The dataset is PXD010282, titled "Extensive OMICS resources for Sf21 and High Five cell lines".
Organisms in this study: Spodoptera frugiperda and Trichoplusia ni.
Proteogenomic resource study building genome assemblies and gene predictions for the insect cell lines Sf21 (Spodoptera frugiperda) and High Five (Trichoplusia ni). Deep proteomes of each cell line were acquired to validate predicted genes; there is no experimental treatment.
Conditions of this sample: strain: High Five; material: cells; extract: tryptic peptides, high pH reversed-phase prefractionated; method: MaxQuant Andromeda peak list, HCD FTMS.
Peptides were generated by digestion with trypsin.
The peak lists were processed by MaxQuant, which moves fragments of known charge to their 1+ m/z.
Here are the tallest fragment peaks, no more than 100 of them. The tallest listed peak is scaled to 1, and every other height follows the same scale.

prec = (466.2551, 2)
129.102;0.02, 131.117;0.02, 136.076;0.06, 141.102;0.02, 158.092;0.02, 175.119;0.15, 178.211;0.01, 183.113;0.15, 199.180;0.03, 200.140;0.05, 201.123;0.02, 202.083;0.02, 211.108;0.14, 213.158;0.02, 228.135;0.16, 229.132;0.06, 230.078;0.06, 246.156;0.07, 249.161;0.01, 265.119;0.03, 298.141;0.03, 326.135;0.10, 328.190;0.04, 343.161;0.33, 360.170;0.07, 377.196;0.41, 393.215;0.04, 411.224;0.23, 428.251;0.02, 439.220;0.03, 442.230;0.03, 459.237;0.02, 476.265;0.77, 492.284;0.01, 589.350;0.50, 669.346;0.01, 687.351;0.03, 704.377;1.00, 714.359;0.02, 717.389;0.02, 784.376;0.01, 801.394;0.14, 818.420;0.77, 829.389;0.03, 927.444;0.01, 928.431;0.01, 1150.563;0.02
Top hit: LNDLVMAR
How sure: very high, 99%
PTMs: none; Mass error: -0.0 ppm; Matched intensity: 86%; Species: Trichoplusia ni; Precursor neutral mass: 930.496 Da
Ion assignments:
* 704.38 = y6
* 476.27 = y4
* 818.42 = y7
* 589.35 = y5
* 377.20 = y3
* 343.16 = b3
* 228.14 = b2
* 175.12 = y1
* 801.39 = y7-NH3
* 211.11 = b2-NH3
* 326.14 = b3-NH3
* 246.16 = y2
* 360.17 = y3-NH3
* 230.08 = int ND
* 229.13 = y2-NH3
* 200.14 = a2
* 328.19 = int DLV
* 687.35 = y6-NH3
* 439.22 = b4-NH3
* 442.23 = int NDLV
* 459.24 = y4-NH3
* 158.09 = y1-NH3
* 202.08 = int ND-CO
* 213.16 = int LV